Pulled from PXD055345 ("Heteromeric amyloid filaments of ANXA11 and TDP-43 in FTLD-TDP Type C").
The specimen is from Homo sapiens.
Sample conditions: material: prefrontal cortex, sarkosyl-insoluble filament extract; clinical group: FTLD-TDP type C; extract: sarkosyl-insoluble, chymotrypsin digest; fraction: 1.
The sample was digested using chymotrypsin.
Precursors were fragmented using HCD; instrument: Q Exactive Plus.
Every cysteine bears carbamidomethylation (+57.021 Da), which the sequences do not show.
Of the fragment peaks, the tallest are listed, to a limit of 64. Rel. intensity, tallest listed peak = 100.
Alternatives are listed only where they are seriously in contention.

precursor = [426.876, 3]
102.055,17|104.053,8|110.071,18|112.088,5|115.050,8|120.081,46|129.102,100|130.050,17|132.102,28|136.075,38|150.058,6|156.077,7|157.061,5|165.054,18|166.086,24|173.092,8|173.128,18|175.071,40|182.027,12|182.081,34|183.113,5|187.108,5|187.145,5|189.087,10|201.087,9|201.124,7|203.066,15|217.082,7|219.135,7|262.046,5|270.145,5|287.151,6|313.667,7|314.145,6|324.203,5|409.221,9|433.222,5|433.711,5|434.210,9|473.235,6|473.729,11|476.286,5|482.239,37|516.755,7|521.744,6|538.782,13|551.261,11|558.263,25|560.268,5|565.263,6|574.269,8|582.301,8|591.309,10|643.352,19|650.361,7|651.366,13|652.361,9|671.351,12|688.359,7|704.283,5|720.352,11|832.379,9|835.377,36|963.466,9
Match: DSIKDEDRTSL
Match confidence: 99%
Modified residues: none; Molecular formula: C51H87N15O23; Bonds covered: 9 of 10; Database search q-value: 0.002; Organism: Homo sapiens; Measured neutral mass: 1277.606 Da; Order not shown by the fragments: R8-T9
Assigned peaks: 175.071 = a2+; 482.239 = y8++; 835.377 = y7+; 132.102 = y1+; 102.055 = immonium E; 203.066 = b2+; 538.782 = y9++; 720.352 = y6+; 473.729 = y8-NH3++; 591.309 = y5+; 963.466 = y8+; 574.269 = b10++; 582.301 = y10++; 201.124 = y2-H2O+; 219.135 = y2+; 473.235 = y8-H2O++; 565.263 = b10-H2O++; 287.151 = y5-H2O++; 521.744 = b9-H2O++; 476.286 = y4+; 112.088 = immonium R-NH3